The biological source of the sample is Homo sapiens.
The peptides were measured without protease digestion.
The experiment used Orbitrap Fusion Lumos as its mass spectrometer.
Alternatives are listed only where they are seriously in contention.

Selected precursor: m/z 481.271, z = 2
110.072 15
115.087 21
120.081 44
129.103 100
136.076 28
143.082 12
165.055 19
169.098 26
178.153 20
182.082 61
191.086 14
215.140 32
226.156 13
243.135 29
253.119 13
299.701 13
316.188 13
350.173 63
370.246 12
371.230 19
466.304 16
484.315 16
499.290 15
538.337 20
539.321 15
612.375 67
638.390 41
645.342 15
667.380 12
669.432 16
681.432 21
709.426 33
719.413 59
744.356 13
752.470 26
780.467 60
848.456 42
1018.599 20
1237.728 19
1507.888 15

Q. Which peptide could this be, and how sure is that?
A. LEKLQPAY - very high, 99%

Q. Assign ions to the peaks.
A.
* 136.076 = imm Y
* 169.098 = int(PA)
* 182.082 = y1+
* 215.140 = a2+
* 243.135 = b2+
* 253.119 = y2+
* 350.173 = y3+
* 370.246 = int(KLQ)
* 371.230 = b3+
* 466.304 = b4-H2O+
* 484.315 = b4+
* 499.290 = int(EKLQ)
* 612.375 = b5+
* 681.432 = a6+
* 709.426 = b6+
* 719.413 = y6+
* 752.470 = a7+
* 780.467 = b7+
* 848.456 = y7+

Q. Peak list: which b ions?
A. b2, b3, b4, b5, b6 and b7.